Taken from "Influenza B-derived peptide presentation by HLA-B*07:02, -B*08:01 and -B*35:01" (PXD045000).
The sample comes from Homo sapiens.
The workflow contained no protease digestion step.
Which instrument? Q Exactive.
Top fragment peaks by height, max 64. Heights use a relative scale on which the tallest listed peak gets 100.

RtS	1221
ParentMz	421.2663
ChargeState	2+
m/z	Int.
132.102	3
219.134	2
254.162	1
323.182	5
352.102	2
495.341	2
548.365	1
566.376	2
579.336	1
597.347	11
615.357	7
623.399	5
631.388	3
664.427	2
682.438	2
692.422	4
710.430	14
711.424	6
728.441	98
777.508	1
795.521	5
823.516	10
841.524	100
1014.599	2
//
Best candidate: IPRKAGSL (confidence 0.99)
Mods: none; Chemical formula: C37H68N12O10; Monoisotopic mass: 840.5181 Da; Mass error: -0.1 ppm; Intensity explained: 86%; Backbone bonds with an ion: 6 of 7; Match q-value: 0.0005; Measured neutral mass: 840.518 Da; Residues the ladder does not order: R3-K4
Explained peaks: 132.102 (y1 +L), 219.134 (y2 +S), 631.388 (y6), 728.441 (y7 +P), 495.341 (b4), 566.376 (b5 +A), 623.399 (b6 +G), 710.430 (b7 +S), 548.365 (b5-H2O), 692.422 (b7-H2O), 682.438 (a7), 841.524 (precursor), 254.162 (internal-PR), 597.347 (internal-PRKAGS)